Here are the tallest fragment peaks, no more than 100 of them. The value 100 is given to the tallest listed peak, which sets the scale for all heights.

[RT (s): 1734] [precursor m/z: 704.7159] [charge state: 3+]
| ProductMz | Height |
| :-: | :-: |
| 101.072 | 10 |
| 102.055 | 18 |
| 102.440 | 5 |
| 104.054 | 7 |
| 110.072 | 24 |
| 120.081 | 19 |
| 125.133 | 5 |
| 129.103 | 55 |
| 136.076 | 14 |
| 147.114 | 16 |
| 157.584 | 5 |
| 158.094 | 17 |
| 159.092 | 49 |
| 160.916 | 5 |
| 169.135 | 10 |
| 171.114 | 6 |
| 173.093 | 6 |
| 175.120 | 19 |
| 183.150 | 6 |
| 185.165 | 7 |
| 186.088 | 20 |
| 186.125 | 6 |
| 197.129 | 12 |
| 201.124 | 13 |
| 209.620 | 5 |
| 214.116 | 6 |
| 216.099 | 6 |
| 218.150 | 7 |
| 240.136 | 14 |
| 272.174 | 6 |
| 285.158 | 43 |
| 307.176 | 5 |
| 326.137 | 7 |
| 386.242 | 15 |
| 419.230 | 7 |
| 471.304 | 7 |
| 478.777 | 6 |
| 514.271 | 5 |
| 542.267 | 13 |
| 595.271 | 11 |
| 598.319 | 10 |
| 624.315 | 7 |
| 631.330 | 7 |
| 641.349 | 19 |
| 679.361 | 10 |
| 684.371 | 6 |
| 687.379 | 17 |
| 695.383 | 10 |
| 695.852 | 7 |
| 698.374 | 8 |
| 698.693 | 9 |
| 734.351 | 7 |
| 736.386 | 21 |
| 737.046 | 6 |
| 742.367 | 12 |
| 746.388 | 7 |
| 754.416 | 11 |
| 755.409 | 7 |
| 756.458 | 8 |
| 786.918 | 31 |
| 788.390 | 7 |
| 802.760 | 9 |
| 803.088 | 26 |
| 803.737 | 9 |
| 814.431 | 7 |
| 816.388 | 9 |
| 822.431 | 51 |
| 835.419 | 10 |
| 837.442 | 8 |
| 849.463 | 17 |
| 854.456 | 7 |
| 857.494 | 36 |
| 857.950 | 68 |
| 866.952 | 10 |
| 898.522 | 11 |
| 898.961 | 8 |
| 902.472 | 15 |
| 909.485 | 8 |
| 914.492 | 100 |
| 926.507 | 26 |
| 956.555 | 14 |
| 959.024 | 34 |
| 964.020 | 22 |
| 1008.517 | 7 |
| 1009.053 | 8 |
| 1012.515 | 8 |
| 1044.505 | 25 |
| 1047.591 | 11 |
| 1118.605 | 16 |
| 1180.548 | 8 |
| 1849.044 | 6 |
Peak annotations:
175.120: y(1)
514.271: y(4)
742.367: y(6)
736.386: y(13)^2
786.918: y(14)^2
822.431: y(15)^2
857.950: y(16)^2
914.492: y(17)^2
964.020: y(18)^2
186.088: b(2)
285.158: b(3)
698.374: b(8)
158.094: a(2)
101.072: Q immonium
104.054: M immonium
120.081: F immonium
Proposed peptide: NAVLAATGAAFNRLPMNPQR
Probability correct: 99%
Runners-up: none found
Modified residues: none; Calculated mass: 2111.1058 Da; Explained intensity: 34%; Bonds covered: 10 of 19; Organism: Acididesulfobacillus acetoxydans; Order not fixed by the main ion series: N1-A2, A9-L14, P15-M16, N17-Q19
Probable co-eluting peptide: QRQEVLTAWPTGKEVDFDEAVAYQKELPAAK (5+), giving y(1) 147.114, y(2) 218.150, y(4) 386.242, b(4) 542.267, b(8) 926.507, y(9) 1047.591

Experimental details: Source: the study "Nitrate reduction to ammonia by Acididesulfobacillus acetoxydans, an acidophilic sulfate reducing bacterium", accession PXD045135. Species: Acididesulfobacillus acetoxydans. Sample conditions: strain: DSM 29876; material: cells; medium: anoxic basal medium with glycerol and yeast extract; time: mid-exponential phase; treatment: sulfate as electron acceptor (20 mM sulfate). The digesting enzyme was trypsin. The instrument was Orbitrap Exploris 480, and the fragmentation method was HCD.